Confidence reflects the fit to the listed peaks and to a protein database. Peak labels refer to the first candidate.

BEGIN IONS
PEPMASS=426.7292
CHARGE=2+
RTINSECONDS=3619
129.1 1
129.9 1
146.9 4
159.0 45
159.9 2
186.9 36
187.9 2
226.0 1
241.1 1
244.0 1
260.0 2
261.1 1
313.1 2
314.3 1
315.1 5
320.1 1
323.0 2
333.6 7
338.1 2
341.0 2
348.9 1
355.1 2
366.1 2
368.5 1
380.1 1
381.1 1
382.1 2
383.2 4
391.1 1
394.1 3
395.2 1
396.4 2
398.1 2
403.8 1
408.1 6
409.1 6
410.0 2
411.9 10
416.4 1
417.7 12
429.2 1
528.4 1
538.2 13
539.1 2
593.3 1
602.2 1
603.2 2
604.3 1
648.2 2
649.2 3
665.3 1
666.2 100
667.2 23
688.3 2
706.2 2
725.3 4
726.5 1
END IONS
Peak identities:
146.9 y1
538.2 y4
666.2 y5
333.6 y5 2+
383.2 y6 2+
186.9 b2
315.1 b3
706.2 b6
648.2 y5-H2O
649.2 y5-NH3
159.0 a2
417.7 precursor-H2O 2+
539.1 y4 isotope
667.2 y5 isotope
Ranking:
* SVQDYLK, 99%
Calculated monoisotopic mass: 851.4389 Da
Matched intensity: 75%
Bond coverage: 4 of 6
Protein match: Endolytic murein transglycosylase (mltG, P28306)
Protein's organism: Escherichia coli
Observed mass: 851.444 Da
Order taken from the database: D4-L6

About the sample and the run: Sample organism: Escherichia coli. Experimental condition: material: cells. The protease here was trypsin. The mass spectrometer used was LTQ Orbitrap Elite, with CID as the fragmentation method. Fragment tolerance: 0.5 m/z.